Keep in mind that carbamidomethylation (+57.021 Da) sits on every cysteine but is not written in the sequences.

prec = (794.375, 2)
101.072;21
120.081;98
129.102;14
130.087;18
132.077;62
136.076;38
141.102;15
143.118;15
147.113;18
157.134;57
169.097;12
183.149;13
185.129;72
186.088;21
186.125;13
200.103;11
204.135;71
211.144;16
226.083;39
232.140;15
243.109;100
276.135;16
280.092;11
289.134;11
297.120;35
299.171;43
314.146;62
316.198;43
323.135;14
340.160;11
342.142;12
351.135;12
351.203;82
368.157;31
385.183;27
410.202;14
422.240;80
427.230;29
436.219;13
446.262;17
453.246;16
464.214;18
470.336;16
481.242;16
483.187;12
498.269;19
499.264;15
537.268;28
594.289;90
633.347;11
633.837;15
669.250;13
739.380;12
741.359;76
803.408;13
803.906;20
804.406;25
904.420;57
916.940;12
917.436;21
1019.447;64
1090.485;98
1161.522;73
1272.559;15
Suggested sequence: none found
Measured neutral mass: 1586.735 Da

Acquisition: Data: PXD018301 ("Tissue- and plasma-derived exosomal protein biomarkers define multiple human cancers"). Species listed for the study: Homo sapiens and Mus musculus. Conditions of this sample: strain: AsPC-1 (pancreatic cancer cell line); material: exosomes from cell culture supernatant; extract: sequential ultracentrifugation, tryptic digest. Protease for the digest: trypsin. The fragments were produced by HCD.